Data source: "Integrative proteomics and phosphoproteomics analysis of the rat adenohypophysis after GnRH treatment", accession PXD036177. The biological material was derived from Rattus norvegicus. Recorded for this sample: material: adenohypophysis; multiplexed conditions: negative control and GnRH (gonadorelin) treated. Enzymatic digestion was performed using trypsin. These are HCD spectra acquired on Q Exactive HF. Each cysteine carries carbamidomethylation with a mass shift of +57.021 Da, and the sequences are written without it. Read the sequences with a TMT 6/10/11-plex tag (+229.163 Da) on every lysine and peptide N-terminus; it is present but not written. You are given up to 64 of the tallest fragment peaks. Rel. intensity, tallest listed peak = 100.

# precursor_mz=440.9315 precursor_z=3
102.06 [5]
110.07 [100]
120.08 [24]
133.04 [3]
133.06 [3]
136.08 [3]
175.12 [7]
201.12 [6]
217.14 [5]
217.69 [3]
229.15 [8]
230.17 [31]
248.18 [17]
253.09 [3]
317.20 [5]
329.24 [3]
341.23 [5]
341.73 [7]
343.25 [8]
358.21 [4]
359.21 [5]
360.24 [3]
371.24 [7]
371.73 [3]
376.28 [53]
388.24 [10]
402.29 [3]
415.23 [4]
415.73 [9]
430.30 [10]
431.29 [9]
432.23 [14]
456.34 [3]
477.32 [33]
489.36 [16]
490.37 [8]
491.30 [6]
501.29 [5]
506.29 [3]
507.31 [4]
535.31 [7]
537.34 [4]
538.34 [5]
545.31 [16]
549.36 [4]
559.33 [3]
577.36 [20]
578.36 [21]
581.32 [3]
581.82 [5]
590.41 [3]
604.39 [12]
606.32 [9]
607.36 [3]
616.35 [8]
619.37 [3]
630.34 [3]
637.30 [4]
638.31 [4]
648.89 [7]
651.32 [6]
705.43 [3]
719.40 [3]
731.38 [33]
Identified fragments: intact tag = 230.17, b(1) = 317.20, y(1) = 376.28, b(2) = 432.23, y(2) = 477.32, b(3) = 545.31, y(3) = 590.41, b(4) = 616.35, y(4) = 705.43, b(5) = 731.38
Ranked matches:
#1 SDLADITK [0.99]
Modifications: only the fixed ones
Calculated monoisotopic mass: 1319.7702 Da
Error: +1.8 ppm
Share of listed intensity explained: 31%
Protein: N-acetyltransferase 8 (GCN5-related) family member 4 (Nat8f4, M0RDW3)
Location: 92-99
Protein's organism: Rattus norvegicus